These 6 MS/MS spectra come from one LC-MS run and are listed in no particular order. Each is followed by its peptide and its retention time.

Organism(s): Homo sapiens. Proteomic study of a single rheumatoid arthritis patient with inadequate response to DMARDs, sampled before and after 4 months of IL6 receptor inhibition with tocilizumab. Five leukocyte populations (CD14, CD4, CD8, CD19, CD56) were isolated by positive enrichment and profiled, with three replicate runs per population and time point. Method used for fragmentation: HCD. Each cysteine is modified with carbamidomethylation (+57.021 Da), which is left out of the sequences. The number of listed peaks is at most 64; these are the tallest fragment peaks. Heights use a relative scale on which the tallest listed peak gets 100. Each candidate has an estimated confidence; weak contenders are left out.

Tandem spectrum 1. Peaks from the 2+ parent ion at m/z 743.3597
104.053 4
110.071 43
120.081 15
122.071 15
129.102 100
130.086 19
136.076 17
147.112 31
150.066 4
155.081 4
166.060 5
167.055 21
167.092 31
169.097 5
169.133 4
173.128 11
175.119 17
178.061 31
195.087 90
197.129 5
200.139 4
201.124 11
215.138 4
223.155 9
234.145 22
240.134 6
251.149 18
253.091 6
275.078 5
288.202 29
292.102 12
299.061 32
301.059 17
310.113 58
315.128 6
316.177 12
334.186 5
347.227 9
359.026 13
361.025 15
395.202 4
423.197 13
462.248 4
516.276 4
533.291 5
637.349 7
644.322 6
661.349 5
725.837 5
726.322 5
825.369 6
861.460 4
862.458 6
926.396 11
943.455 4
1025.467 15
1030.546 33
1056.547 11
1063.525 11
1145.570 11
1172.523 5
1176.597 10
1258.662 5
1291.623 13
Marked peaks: 147.112 is y1 +K | 234.145 is y2 +S | 347.227 is y3 +L | 462.248 is y4 +D | 533.291 is y5 +A | 661.349 is y6 +Q | 861.460 is y8 +TV | 1063.525 is y10 +SD | 1176.597 is y11 +L | 1291.623 is y12 +D | 195.087 is b2 +GH | 310.113 is b3 +D | 423.197 is b4 +L | 825.369 is b8 | 129.102 is y1-H2O | 130.086 is y1-NH3 | 644.322 is y6-NH3 | 292.102 is b3-H2O | 167.092 is a2 | 395.202 is a4 | 173.128 is int LS-CO | 201.124 is int LS | 253.091 is int HD | 315.128 is int QAD | 110.071 is immonium H
Shortlist:
#1 GHDLSDTVQADLSK, 0.99
RT: 37.5 min

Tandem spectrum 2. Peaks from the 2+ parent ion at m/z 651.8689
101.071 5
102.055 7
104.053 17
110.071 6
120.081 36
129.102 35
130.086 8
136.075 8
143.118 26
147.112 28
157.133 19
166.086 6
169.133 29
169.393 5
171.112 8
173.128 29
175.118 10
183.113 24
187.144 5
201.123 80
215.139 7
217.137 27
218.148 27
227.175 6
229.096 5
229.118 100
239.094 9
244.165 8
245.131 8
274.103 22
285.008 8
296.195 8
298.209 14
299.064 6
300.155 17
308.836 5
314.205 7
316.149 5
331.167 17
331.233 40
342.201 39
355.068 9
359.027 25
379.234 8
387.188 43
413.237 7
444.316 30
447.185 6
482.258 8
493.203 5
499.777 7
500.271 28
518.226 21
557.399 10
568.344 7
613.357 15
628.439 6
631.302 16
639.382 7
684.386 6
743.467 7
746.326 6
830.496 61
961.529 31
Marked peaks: 147.112 is y1 +K | 218.148 is y2 +A | 331.233 is y3 +L | 444.316 is y4 +I | 557.399 is y5 +L | 628.439 is y6 +A | 743.467 is y7 +D | 830.496 is y8 +S | 961.529 is y9 +M | 229.118 is b2 +LD | 342.201 is b3 +L | 746.326 is b7 | 129.102 is y1-H2O | 130.086 is y1-NH3 | 201.123 is a2 | 314.205 is a3 | 217.137 is int LM-CO | 227.175 is int LI | 245.131 is int LM | 274.103 is int SDA | 298.209 is int ALI | 300.155 is int DAL | 387.188 is int SDAL | 413.237 is int DALI | 104.053 is immonium M
Shortlist:
#1 LDLMSDALILAK, 0.99
RT: 90.2 min

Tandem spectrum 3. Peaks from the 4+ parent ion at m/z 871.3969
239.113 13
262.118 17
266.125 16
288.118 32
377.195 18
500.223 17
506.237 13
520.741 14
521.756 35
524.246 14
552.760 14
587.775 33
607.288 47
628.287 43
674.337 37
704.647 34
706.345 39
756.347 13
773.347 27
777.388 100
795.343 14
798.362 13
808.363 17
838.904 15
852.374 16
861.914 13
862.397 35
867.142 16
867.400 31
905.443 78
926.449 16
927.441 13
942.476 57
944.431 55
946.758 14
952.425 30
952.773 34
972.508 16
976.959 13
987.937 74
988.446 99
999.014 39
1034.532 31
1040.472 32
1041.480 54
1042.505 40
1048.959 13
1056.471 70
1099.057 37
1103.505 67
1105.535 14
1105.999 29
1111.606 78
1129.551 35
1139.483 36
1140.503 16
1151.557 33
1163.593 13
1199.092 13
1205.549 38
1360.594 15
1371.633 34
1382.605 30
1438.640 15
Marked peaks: 377.195 is y3 +AMR | 506.237 is y4 +E | 607.288 is y5 +T | 706.345 is y6 +V | 777.388 is y7 +A | 905.443 is y8 +Q | 1042.505 is y9 +H | 521.756 is y9++ | 1129.551 is y10 +S | 852.374 is y15++ | 944.431 is y17++ +AL | 987.937 is y18++ +S | 1056.471 is y19++ +H | 704.647 is y19+++ | 1105.999 is y20++ +V | 952.425 is y27+++ | 262.118 is b2 +NF | 500.223 is b4 +TH | 628.287 is b5 +Q | 756.347 is b7 +GA | 926.449 is b9 +GL | 1040.472 is b10 +N | 520.741 is b10++ | 1371.633 is b13 +MTV | 798.362 is b15++ +HS | 1048.959 is b20++ | 1438.640 is b27++ | 1103.505 is b31+++ | 795.343 is b8-H2O | 867.142 is p-NH3++++ | 239.113 is int TH | 266.125 is int HQ | 867.400 is p-NH3++++ isotope | 988.446 is y18++ isotope
Shortlist:
#1 NFTHQGAGLNMTVHSALDSDEQSHQAVTEAMR, 0.99
RT: 46.0 min

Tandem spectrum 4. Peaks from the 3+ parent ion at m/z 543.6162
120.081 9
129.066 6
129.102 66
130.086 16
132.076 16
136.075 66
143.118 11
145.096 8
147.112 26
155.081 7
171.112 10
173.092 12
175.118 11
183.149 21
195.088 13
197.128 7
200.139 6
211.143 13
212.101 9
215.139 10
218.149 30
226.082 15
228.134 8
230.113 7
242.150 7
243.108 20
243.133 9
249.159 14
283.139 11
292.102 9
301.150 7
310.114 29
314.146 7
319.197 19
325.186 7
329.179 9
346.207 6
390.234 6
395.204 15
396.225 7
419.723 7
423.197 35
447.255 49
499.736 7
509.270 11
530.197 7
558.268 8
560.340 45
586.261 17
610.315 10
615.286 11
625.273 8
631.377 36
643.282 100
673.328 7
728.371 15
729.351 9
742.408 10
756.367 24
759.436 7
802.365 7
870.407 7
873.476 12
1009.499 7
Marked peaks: 147.112 is y1 +K | 218.149 is y2 +A | 319.197 is y3 +T | 390.234 is y4 +A | 447.255 is y5 +G | 560.340 is y6 +L | 631.377 is y7 +A | 759.436 is y8 +Q | 873.476 is y9 +N | 195.088 is b2 +HG | 310.114 is b3 +D | 423.197 is b4 +I | 212.101 is b4++ | 586.261 is b5 +Y | 643.282 is b6 +G | 756.367 is b7 +I | 870.407 is b8 +N | 499.736 is b9++ +Q | 129.102 is y1-H2O | 130.086 is y1-NH3 | 200.139 is y2-H2O | 742.408 is y8-NH3 | 292.102 is b3-H2O | 625.273 is b6-H2O | 395.204 is a4 | 558.268 is a5 | 615.286 is a6 | 728.371 is a7 | 129.066 is int GA | 143.118 is int GI-CO | 145.096 is int AT-CO | 155.081 is int AT-H2O | 171.112 is int GI | 173.092 is int AT | 228.134 is int IN | 230.113 is int GAT | 242.150 is int ALG | 243.108 is int NQ | 301.150 is int GATA | 314.146 is int NQA | 136.075 is immonium Y
Shortlist:
#1 HGDIYGINQALGATAK, 0.99
RT: 43.0 min

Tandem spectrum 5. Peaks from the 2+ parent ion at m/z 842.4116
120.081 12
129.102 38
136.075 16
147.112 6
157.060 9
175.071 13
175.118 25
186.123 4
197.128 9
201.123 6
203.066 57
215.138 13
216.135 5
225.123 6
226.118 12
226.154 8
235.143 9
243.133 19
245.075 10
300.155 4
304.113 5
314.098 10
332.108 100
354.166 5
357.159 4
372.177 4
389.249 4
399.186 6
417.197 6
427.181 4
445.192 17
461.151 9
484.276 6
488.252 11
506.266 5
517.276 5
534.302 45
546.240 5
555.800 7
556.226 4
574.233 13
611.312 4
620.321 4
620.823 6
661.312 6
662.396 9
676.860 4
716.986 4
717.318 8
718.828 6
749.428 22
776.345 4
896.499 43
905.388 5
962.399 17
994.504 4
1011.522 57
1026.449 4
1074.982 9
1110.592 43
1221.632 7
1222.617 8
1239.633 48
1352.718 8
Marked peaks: 175.118 is y1 +R | 534.302 is y4 +PYV | 662.396 is y5 +K | 749.428 is y6 +S | 896.499 is y7 +F | 1011.522 is y8 +D | 506.266 is y8++ | 1110.592 is y9 +V | 555.800 is y9++ | 1239.633 is y10 +E | 620.321 is y10++ | 1352.718 is y11 +I | 676.860 is y11++ | 203.066 is b2 +SD | 332.108 is b3 +E | 445.192 is b4 +I | 574.233 is b5 +E | 517.276 is y4-NH3 | 994.504 is y8-NH3 | 1221.632 is y10-H2O | 1222.617 is y10-NH3 | 611.312 is y10-H2O++ | 314.098 is b3-H2O | 427.181 is b4-H2O | 556.226 is b5-H2O | 175.071 is a2 | 304.113 is a3 | 417.197 is a4 | 546.240 is a5 | 215.138 is int EI-CO | 216.135 is int SK | 225.123 is int EI-H2O | 226.154 is int KP | 243.133 is int EI | 245.075 is int DE | 354.166 is int EIE-H2O | 372.177 is int EIE | 120.081 is immonium F | 136.075 is immonium Y | 620.823 is y10++ isotope
Shortlist:
#1 SDEIEVDFSKPYVR, 0.99
RT: 53.0 min

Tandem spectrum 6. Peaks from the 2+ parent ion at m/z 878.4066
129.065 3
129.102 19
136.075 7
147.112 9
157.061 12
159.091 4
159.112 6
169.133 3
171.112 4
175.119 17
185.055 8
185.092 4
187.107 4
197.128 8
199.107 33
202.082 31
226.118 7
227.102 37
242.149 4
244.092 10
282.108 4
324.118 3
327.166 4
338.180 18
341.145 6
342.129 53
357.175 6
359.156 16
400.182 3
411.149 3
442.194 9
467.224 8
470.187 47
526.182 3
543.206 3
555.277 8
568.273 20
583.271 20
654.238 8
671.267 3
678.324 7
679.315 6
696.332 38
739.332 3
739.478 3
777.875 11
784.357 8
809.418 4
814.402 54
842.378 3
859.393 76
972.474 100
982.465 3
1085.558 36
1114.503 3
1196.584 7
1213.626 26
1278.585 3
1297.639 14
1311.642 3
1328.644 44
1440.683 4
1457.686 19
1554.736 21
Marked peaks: 338.180 is y2 +RY | 467.224 is y3 +E | 568.273 is y4 +T | 696.332 is y5 +Q | 859.393 is y6 +Y | 972.474 is y7 +L | 1085.558 is y8 +I | 1213.626 is y9 +Q | 1328.644 is y10 +D | 1457.686 is y11 +E | 1554.736 is y12 +P | 777.875 is y12++ | 202.082 is b2 +SN | 543.206 is b5 +PED | 671.267 is b6 +Q | 784.357 is b7 +I | 678.324 is y5-H2O | 679.315 is y5-NH3 | 842.378 is y6-NH3 | 1196.584 is y9-NH3 | 1440.683 is y11-NH3 | 185.055 is b2-NH3 | 282.108 is b3-NH3 | 411.149 is b4-NH3 | 526.182 is b5-NH3 | 654.238 is b6-NH3 | 199.107 is int PE-CO | 227.102 is int PE | 242.149 is int QI | 244.092 is int DQ | 324.118 is int PED-H2O | 341.145 is int NPE | 342.129 is int PED | 357.175 is int DQI | 359.156 is int QTE | 470.187 is int PEDQ | 583.271 is int PEDQI | 136.075 is immonium Y
Shortlist:
#1 SNPEDQILYQTERY, 0.99
RT: 59.6 min